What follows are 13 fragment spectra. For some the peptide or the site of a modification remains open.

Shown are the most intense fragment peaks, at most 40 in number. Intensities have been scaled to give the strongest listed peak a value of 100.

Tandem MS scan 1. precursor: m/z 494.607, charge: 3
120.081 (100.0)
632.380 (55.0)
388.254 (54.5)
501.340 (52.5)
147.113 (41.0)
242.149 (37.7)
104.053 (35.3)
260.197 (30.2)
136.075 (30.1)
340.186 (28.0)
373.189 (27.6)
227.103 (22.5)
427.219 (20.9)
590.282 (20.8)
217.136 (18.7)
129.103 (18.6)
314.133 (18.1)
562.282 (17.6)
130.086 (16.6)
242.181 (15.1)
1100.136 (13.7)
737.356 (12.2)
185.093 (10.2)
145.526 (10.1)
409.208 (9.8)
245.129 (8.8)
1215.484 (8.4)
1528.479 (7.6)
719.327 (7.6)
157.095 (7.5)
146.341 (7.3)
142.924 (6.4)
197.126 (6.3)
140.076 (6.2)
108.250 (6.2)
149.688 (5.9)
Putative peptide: SPELYFIMLGAIK
Assignment confidence: 99%
Chemical formula: C71H112N14O18S
Calculated monoisotopic mass: 1480.8000 Da
Marked peaks: 147.11 (y1) | 260.20 (y2) | 388.25 (y4) | 501.34 (y5) | 632.38 (y6) | 185.09 (b2) | 314.13 (b3) | 427.22 (b4) | 590.28 (b5) | 737.36 (b6) | 129.10 (y1-H2O) | 130.09 (y1-NH3) | 409.21 (b4-H2O) | 157.10 (a2) | 227.10 (internal-PE) | 242.15 (internal-LGA) | 340.19 (internal-PEL) | 373.19 (internal-MLGA) | 104.05 (imm M) | 120.08 (imm F) | 136.08 (imm Y)

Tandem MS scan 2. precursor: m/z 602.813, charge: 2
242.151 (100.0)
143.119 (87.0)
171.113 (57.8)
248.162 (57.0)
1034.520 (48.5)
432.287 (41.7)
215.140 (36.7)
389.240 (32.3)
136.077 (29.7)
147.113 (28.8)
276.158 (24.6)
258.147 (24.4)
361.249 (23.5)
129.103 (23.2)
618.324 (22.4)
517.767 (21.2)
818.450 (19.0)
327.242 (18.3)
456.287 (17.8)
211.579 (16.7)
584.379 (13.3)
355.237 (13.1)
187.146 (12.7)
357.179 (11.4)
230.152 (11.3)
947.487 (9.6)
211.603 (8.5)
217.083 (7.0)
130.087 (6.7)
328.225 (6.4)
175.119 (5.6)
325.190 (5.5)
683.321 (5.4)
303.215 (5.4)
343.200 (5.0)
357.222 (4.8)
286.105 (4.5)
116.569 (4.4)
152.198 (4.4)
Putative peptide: AVSESLGEERK
Assignment confidence: 99%
Chemical formula: C49H85N15O20
Calculated monoisotopic mass: 1203.6095 Da
Marked peaks: 147.11 (y1) | 303.22 (y2) | 618.32 (y5) | 818.45 (y7) | 947.49 (y8) | 1034.52 (y9) | 517.77 (y9++) | 171.11 (b2) | 258.15 (b3) | 129.10 (y1-H2O) | 130.09 (y1-NH3) | 143.12 (a2) | 230.15 (a3)

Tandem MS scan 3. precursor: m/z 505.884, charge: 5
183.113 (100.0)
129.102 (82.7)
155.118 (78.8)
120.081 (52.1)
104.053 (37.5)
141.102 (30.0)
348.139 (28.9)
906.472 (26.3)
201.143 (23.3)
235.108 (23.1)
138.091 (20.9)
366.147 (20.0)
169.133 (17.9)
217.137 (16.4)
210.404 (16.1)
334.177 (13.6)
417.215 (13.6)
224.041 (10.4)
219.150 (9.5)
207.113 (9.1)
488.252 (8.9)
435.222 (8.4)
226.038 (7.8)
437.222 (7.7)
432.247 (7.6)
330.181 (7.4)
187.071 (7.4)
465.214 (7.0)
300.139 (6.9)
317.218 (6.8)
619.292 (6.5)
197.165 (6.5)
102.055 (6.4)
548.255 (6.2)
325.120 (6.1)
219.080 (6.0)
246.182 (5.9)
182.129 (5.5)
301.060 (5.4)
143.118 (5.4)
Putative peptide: KLVGEMREPFLQRPLGELDAVK
Assignment confidence: 60%
Marked peaks: 246.18 (y2) | 317.22 (y3) | 432.25 (y4) | 129.10 (y1-H2O) | 102.06 (imm E) | 104.05 (imm M) | 120.08 (imm F)

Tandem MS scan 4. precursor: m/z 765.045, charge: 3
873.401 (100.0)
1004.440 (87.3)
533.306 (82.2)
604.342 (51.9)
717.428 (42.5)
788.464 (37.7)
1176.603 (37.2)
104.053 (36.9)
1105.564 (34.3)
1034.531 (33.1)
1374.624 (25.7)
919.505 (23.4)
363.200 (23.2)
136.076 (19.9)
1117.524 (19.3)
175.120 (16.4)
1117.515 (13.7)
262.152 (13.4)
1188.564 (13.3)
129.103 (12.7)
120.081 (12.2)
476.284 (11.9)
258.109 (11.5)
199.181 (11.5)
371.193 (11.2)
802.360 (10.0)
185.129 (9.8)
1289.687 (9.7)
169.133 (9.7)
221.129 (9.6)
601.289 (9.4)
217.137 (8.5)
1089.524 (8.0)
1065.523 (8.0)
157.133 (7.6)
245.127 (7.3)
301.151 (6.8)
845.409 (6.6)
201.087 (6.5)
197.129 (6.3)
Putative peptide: RNAMGASNAMIAADMALAGITSR
Assignment confidence: 99%
Chemical formula: C92H161N31O31S3
Calculated monoisotopic mass: 2292.1137 Da
Marked peaks: 175.12 (y1) | 262.15 (y2) | 363.20 (y3) | 476.28 (y4) | 533.31 (y5) | 604.34 (y6) | 717.43 (y7) | 788.46 (y8) | 919.51 (y9) | 1034.53 (y10) | 1105.56 (y11) | 1176.60 (y12) | 1289.69 (y13) | 601.29 (b6) | 301.15 (b6++) | 802.36 (b8) | 873.40 (b9) | 1004.44 (b10) | 1117.52 (b11) | 1188.56 (b12) | 1374.62 (b14) | 245.13 (y2-NH3) | 845.41 (a9) | 157.13 (internal-IA-CO) | 185.13 (internal-IA) | 258.11 (internal-AAD) | 371.19 (internal-IAAD) | 104.05 (imm M)

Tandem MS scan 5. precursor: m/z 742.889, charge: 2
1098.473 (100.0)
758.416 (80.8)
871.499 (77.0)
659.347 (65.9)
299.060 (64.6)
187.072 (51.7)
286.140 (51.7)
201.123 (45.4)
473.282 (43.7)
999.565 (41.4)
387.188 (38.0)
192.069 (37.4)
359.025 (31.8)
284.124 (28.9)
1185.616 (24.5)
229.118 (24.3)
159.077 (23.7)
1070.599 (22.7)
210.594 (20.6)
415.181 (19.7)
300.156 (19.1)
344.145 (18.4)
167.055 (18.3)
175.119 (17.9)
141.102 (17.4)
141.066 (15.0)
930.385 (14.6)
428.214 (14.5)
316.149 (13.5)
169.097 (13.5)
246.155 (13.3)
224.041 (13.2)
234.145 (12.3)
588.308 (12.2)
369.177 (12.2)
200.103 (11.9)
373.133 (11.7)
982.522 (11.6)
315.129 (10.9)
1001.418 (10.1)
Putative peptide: ADLDAQLVADNIAR
Assignment confidence: 99%
Chemical formula: C62H105N19O23
Calculated monoisotopic mass: 1483.7631 Da
Marked peaks: 175.12 (y1) | 246.16 (y2) | 473.28 (y4) | 588.31 (y5) | 659.35 (y6) | 758.42 (y7) | 871.50 (y8) | 999.57 (y9) | 1070.60 (y10) | 1185.62 (y11) | 187.07 (b2) | 300.16 (b3) | 415.18 (b4) | 982.52 (y9-NH3) | 159.08 (a2) | 387.19 (a4) | 200.10 (internal-AQ) | 201.12 (internal-DL-CO) | 229.12 (internal-DL) | 286.14 (internal-VAD) | 315.13 (internal-DAQ) | 344.15 (internal-DLD) | 428.21 (internal-LDAQ)

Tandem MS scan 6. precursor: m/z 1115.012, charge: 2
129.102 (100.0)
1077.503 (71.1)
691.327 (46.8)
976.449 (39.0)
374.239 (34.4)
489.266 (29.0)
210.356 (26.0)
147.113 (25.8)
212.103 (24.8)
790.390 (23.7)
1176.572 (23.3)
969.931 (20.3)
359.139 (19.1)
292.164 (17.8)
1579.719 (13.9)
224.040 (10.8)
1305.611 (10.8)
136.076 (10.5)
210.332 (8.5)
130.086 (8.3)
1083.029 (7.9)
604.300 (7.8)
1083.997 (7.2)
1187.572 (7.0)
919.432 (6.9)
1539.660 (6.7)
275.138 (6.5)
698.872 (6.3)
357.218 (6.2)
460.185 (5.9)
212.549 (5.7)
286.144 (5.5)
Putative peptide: YKPNM[+15.9949]TC[+71.0371]QVTGEVSDDNLK
Assignment confidence: 90%
Marked peaks: 147.11 (y1) | 374.24 (y3) | 489.27 (y4) | 604.30 (y5) | 691.33 (y6) | 790.39 (y7) | 919.43 (y8) | 976.45 (y9) | 1077.50 (y10) | 1176.57 (y11) | 1579.72 (y14) | 292.16 (b2) | 129.10 (y1-H2O) | 130.09 (y1-NH3) | 357.22 (y3-NH3) | 275.14 (b2-NH3) | 212.10 (internal-PN) | 359.14 (internal-PNM[+15.9949]) | 460.19 (internal-PNM[+15.9949]T) | 136.08 (imm Y)

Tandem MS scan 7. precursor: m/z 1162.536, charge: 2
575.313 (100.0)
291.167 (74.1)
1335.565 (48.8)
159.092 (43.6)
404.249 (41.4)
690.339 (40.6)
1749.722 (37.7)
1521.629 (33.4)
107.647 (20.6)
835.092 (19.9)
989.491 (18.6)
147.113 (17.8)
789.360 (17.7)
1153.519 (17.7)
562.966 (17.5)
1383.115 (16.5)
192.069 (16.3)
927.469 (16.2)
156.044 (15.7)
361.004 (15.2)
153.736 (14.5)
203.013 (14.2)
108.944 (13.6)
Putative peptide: RTVC[+71.0371]EENATMEWIDGNIGSK
Assignment confidence: 90%
Marked peaks: 147.11 (y1) | 291.17 (y3) | 404.25 (y4) | 575.31 (y6) | 690.34 (y7) | 989.49 (y9) | 789.36 (b6) | 1335.57 (b11) | 1521.63 (b12) | 1153.52 (p-H2O++) | 159.09 (imm W)

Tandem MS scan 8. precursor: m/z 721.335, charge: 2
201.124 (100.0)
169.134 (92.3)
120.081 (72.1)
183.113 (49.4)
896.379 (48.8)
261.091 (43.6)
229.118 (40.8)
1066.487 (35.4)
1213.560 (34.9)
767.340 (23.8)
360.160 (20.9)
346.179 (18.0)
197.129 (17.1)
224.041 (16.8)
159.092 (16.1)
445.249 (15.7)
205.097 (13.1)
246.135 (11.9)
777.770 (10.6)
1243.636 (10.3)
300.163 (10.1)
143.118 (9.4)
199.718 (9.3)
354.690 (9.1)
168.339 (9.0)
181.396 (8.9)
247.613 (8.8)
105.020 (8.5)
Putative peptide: EVFGLEC[+71.0371]C[+71.0371]IMR
Assignment confidence: 90%
Marked peaks: 767.34 (y5) | 896.38 (y6) | 1066.49 (y8) | 1213.56 (y9) | 229.12 (b2) | 201.12 (a2) | 205.10 (internal-FG) | 120.08 (imm F)

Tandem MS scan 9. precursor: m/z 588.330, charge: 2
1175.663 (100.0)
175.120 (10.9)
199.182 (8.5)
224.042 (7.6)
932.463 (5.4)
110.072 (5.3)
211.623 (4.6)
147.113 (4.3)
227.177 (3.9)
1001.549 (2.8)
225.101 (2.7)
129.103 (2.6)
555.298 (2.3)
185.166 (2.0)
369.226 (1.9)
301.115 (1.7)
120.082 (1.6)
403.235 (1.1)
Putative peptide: LIFGRGEVER
Assignment confidence: 90%
Chemical formula: C52H86N16O15
Calculated monoisotopic mass: 1174.6459 Da
Marked peaks: 175.12 (y1) | 403.24 (y3) | 227.18 (b2) | 1001.55 (b9) | 932.46 (y8-NH3) | 199.18 (a2) | 120.08 (imm F)

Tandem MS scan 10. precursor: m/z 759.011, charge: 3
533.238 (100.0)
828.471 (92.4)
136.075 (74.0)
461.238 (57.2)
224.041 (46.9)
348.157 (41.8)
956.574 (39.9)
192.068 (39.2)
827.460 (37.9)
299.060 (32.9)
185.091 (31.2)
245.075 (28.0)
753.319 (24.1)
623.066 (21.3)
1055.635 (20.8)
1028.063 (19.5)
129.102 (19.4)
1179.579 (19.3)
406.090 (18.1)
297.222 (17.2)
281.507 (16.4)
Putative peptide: EHVNQLTDELDDLGYPC[+71.0371]DK
Assignment confidence: 60%
Marked peaks: 533.24 (y4) | 753.32 (y6) | 1179.58 (b10) | 129.10 (y1-H2O) | 136.08 (imm Y)

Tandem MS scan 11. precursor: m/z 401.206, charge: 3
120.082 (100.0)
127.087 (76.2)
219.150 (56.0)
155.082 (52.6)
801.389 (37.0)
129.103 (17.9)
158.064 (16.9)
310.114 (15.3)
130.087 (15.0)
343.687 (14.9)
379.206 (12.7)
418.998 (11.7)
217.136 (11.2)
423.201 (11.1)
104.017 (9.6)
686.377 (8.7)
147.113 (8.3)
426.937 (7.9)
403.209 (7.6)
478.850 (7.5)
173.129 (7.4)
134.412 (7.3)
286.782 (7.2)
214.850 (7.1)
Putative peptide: GPFVDGHLMTK
Assignment confidence: 99%
Chemical formula: C54H84N14O15S
Calculated monoisotopic mass: 1200.5961 Da
Marked peaks: 147.11 (y1) | 379.21 (y3) | 686.38 (y6) | 343.69 (y6++) | 801.39 (y7) | 155.08 (b2) | 129.10 (y1-H2O) | 130.09 (y1-NH3) | 403.21 (b8-H2O++) | 127.09 (a2) | 310.11 (internal-DGH) | 423.20 (internal-DGHL) | 120.08 (imm F)

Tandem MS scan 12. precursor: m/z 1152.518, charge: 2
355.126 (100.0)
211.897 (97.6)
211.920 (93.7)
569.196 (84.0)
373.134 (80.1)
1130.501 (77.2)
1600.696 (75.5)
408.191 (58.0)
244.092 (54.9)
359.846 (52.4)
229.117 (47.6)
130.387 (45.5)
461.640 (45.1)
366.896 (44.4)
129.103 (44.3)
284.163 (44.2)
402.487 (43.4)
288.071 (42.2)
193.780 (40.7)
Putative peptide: ENEMTVLEDISEETYLNM[+15.9949]K
Assignment confidence: 60%
Marked peaks: 408.19 (y3) | 1130.50 (y9) | 244.09 (b2) | 373.13 (b3) | 129.10 (y1-H2O) | 355.13 (b3-H2O)

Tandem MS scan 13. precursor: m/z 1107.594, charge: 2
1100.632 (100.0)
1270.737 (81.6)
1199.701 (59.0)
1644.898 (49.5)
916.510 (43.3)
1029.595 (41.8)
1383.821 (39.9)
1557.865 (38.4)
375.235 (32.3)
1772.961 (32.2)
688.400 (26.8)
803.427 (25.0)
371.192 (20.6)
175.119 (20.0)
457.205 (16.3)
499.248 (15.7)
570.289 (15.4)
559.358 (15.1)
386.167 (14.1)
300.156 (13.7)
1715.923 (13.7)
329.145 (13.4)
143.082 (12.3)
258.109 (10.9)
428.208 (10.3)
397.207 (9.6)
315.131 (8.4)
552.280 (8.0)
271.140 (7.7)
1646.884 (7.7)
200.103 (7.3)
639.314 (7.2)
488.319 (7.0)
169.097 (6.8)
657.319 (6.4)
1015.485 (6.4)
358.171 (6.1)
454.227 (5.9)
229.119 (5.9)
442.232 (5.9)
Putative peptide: AALDAGASC[+71.0371]LAVAILDEAISLR
Assignment confidence: 90%
Marked peaks: 175.12 (y1) | 375.24 (y3) | 488.32 (y4) | 559.36 (y5) | 688.40 (y6) | 803.43 (y7) | 916.51 (y8) | 1029.60 (y9) | 1100.63 (y10) | 1199.70 (y11) | 1270.74 (y12) | 1383.82 (y13) | 1557.87 (y14) | 1644.90 (y15) | 1715.92 (y16) | 1772.96 (y17) | 143.08 (b2) | 371.19 (b4) | 442.23 (b5) | 499.25 (b6) | 570.29 (b7) | 657.32 (b8) | 1015.49 (b11) | 552.28 (b7-H2O) | 639.31 (b8-H2O) | 200.10 (internal-AGA) | 229.12 (internal-LD) | 300.16 (internal-ALD) | 315.13 (internal-DAGA)

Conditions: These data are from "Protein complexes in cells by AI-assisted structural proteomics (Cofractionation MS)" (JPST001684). The sample originates from Bacillus subtilis subsp. subtilis str. 168. The peptides result from digestion with trypsin. Instrument used: Q Exactive.